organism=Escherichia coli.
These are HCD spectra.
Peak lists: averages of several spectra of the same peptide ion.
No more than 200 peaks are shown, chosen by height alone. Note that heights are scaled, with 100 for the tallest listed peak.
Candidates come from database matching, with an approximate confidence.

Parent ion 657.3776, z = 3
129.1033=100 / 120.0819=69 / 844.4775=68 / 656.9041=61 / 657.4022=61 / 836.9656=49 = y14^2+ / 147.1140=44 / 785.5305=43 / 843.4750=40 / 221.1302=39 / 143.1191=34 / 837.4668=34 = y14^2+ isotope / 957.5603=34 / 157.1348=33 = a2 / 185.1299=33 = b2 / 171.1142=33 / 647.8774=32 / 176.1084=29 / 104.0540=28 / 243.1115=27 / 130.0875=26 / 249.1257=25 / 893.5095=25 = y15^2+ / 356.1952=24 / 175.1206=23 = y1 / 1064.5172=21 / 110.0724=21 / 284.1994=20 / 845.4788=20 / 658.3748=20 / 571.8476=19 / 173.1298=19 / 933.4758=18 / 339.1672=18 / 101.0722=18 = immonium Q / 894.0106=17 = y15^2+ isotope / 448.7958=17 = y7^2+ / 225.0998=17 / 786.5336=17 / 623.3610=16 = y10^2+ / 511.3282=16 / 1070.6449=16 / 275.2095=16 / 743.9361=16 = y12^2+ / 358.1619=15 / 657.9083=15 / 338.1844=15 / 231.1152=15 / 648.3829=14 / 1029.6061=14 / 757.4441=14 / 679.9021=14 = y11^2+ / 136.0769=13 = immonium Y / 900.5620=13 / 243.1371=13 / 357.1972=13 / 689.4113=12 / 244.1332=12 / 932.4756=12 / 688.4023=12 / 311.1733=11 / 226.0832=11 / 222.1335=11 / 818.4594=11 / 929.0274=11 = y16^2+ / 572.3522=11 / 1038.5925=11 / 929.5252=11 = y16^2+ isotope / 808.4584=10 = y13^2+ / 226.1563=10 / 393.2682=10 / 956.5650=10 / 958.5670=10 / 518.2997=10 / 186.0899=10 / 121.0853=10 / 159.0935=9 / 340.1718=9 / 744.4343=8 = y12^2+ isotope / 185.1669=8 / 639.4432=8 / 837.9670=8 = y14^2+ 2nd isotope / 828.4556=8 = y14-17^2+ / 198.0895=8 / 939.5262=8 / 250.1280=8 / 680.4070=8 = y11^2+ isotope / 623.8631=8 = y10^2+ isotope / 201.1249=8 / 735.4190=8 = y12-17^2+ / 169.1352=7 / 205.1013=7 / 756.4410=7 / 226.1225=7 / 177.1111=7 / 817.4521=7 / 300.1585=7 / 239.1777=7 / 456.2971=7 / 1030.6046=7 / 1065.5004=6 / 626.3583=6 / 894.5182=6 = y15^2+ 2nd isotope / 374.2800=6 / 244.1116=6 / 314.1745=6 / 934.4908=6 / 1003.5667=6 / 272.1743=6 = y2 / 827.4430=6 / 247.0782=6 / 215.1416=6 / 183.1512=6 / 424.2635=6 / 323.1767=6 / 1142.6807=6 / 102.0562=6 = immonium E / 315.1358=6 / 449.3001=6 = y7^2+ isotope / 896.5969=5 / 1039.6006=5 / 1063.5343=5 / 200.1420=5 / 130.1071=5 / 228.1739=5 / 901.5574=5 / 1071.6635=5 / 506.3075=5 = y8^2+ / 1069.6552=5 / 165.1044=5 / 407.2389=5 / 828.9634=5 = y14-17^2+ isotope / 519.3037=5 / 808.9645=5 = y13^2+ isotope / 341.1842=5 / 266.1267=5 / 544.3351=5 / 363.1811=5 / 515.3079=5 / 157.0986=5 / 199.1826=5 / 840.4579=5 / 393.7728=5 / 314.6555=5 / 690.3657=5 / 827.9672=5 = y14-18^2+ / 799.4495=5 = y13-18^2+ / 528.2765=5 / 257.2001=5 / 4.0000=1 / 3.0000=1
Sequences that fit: {"LALGEQLYADKIINRPR": 0.99}
Theoretical neutral mass: 1969.1109 Da; Matched intensity: 20%; Bond coverage: 11 of 16; Stretches of unproven order: Y8-A9, K11-R15